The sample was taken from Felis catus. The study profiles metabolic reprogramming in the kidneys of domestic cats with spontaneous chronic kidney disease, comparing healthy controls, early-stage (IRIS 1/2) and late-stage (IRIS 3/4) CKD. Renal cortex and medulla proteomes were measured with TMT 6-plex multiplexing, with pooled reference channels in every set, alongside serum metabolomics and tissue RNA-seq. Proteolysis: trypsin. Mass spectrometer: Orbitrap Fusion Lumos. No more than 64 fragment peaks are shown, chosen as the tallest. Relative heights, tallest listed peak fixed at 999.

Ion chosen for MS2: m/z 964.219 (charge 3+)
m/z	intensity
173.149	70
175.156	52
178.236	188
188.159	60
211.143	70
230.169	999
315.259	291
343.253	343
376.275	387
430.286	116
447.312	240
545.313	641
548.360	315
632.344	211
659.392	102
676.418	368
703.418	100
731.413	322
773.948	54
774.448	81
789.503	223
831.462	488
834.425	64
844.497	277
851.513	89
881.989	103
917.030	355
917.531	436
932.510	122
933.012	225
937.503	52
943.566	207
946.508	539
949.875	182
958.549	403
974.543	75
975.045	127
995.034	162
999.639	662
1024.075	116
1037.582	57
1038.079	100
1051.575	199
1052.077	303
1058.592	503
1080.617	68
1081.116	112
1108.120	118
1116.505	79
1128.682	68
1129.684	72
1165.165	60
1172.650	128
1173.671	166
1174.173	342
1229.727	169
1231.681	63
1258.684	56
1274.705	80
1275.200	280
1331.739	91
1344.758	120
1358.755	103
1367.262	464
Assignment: [TMT6plex]-ISDSVLVDMK[TMT6plex]DTEPLIQTAK[TMT6plex]
Probability correct: 99%
Mods: a TMT 6/10/11-plex tag on the N-terminus, a TMT 6/10/11-plex tag on K10 and a TMT 6/10/11-plex tag on K20
Calculated mass: 2889.6341 Da
Backbone bonds with an ion: 19 of 19
Residues the ladder does not order: none
Labelled peaks: internal PL = 211.143, intact tag = 230.169, a1 = 315.259, b1 = 343.253, y1 = 376.275, b2 = 430.286, y2 = 447.312, b3 = 545.313, y3 = 548.360, b4 = 632.344, y4-NH3 = 659.392, y4 = 676.418, a5 = 703.418, b5 = 731.413, b10^2+ = 773.948, b10^2+ isotope = 774.448, y5 = 789.503, b11^2+ = 831.462, b6 = 844.497, y11^2+ = 851.513, b12^2+ = 881.989, y12^2+ = 917.030, y12^2+ isotope = 917.531, b13-H2O^2+ = 937.503, b7 = 943.566, b13^2+ = 946.508, parent-NH3^3+ = 958.549, y13^2+ = 974.543, y13^2+ isotope = 975.045, b14^2+ = 995.034, y7 = 999.639, y14^2+ = 1024.075, b15^2+ = 1051.575, b15^2+ isotope = 1052.077, b8 = 1058.592, y15^2+ = 1080.617, y15^2+ isotope = 1081.116, b16^2+ = 1108.120, y8 = 1128.682, y8 isotope = 1129.684, y17-NH3^2+ = 1165.165, y17^2+ = 1173.671, y17^2+ isotope = 1174.173, y9 = 1229.727, y19^2+ = 1274.705, y10 = 1344.758